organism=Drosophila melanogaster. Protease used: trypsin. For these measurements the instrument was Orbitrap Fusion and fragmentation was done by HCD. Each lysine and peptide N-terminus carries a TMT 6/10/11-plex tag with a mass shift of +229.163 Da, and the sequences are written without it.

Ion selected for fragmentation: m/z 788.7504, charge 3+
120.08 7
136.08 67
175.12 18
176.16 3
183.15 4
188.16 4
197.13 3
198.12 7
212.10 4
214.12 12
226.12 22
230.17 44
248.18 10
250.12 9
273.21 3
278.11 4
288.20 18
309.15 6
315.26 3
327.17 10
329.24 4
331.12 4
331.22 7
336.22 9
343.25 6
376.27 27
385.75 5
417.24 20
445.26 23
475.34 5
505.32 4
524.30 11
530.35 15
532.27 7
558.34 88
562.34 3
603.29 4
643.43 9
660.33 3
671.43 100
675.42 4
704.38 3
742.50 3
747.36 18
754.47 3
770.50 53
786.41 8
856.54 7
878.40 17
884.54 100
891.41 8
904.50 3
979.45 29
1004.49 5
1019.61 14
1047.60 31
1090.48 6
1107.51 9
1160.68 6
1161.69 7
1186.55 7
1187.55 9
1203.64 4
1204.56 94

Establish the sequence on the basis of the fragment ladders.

In neutral form, the 3+ precursor at m/z 788.7504 has a mass of 2363.229 Da.

y series | from C-terminus | start H2O + H+ (19.018):
y1 175.12: +156.10 = R
y2 288.20: +113.08 = L/I
y3 417.24: +129.04 = E
y4 532.27: +115.03 = D
y5 660.33: +128.06 = Q
y6 747.36: +87.03 = S
y7 878.40: +131.04 = M
y8 979.45: +101.05 = T
y9 1107.51: +128.06 = Q
y10 1204.56: +97.05 = P
What is left from the last y ion to MH+: 1159.68 = a stretch of undetermined residues

b series (read from the N-terminus; start 1.007, a proton):
b1 331.22: +330.21 = T with the terminal +229.16
b2 445.26: +114.04 = N
b3 558.34: +113.08 = L/I
b4 671.43: +113.09 = L/I
b5 770.50: +99.07 = V
b6 884.54: +114.04 = N
b7 1047.60: +163.06 = Y
b8 1160.68: +113.08 = L/I

Matched peptide: TNLIVNYLPQTMSQDEIR. Calculated mass: 2363.236 Da. Caveat: nothing in these steps tells L from I.

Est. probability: 0.99
Assignments: {"imm. Y": 136.08, "y_1": 175.12, "internal PQ-CO": 198.12, "internal VN": 214.12, "internal PQ": 226.12, "intact tag": 230.17, "internal NY-CO": 250.12, "internal NY": 278.11, "y_2": 288.20, "internal PQT-H2O": 309.15, "internal PQT": 327.17, "internal SQD": 331.12, "b_1": 331.22, "y_3": 417.24, "b_2": 445.26, "a_3": 530.35, "y_4": 532.27, "b_3": 558.34, "a_4": 643.43, "y_5": 660.33, "b_4": 671.43, "a_5": 742.50, "y_6": 747.36, "b_5": 770.50, "a_6": 856.54, "y_7": 878.40, "b_6": 884.54, "y_8": 979.45, "a_7": 1019.61, "b_7": 1047.60, "y_9-NH3": 1090.48, "y_9": 1107.51, "b_8": 1160.68, "b_8 13C": 1161.69, "y_10-H2O": 1186.55, "y_10-H2O 13C": 1187.55, "y_10": 1204.56}